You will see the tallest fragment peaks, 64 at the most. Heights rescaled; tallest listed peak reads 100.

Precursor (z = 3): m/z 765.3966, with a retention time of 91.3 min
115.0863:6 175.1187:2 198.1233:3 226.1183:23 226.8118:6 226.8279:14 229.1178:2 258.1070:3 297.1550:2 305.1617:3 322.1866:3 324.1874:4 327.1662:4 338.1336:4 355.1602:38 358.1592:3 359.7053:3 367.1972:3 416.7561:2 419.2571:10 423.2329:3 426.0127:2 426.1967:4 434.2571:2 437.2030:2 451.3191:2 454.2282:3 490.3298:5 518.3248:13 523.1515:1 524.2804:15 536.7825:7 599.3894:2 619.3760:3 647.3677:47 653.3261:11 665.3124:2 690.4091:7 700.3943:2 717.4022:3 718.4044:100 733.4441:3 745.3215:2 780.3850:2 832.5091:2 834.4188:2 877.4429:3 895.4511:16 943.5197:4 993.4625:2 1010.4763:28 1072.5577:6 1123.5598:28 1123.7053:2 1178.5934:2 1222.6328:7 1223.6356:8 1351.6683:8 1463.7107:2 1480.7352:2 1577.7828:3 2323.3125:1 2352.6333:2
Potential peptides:
1. [+304.2071]-NVEAPQEVIDELETTFR	99%
Mods: a TMTpro tag on the N-terminus
Formula: C94[13C]7H161N23[15N]2O35
Mass error: -3.6 ppm
Residues whose order the peaks leave open: P5-Q6, E11-L12
Identified fragments:
  175.1187 y1
  198.1233 PQ-CO internal
  226.1183 PQ internal
  229.1178 VE internal
  258.1070 QE internal
  297.1550 APQ internal
  305.1617 y2-NH3
  322.1866 y2
  327.1662 y5(2+)
  355.1602 PQE internal
  358.1592 IDE internal
  419.2571 b1
  423.2329 y3
  426.1967 EAPQ internal
  454.2282 PQEV internal
  490.3298 a2
  518.3248 b2
  524.2804 y4
  619.3760 a3
  647.3677 b3
  653.3261 y5
  690.4091 a4
  700.3943 b4-H2O
  718.4044 b4
  780.3850 y13-NH3(2+)
  877.4429 y7-H2O
  895.4511 y7
  943.5197 b6
  1010.4763 y8
  1072.5577 b7
  1123.5598 y9
  1222.6328 y10
  1223.6356 y10 M+1
  1351.6683 y11

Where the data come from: Enzyme used for proteolysis: trypsin. The experiment used Orbitrap Fusion Lumos as its mass spectrometer.